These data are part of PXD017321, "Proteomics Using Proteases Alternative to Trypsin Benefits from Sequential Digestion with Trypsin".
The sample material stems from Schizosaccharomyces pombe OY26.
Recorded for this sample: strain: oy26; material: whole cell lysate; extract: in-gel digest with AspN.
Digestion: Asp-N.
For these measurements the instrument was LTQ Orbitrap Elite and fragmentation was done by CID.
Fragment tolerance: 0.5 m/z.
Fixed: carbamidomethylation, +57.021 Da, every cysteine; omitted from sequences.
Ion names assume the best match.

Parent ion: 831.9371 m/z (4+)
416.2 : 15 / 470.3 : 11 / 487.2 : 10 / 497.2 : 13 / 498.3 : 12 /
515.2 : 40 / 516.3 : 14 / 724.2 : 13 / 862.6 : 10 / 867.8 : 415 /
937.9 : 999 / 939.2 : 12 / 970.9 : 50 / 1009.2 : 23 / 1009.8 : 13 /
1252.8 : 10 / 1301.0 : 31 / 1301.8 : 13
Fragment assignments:
- 1301.0: y23^2
- 937.9: y25^3 +PL
- 970.9: y26^3 +V
- 1009.2: y27^3 +D
- 416.2: b4
- 515.2: b5 +V
- 1301.8: b13
- 516.3: b5+i
Peptide call: DGQDVPLPPIVLGQYGNDPSKKTVLIYNHF
How sure: 0.60
Runners-up: something else (confidence 0.40)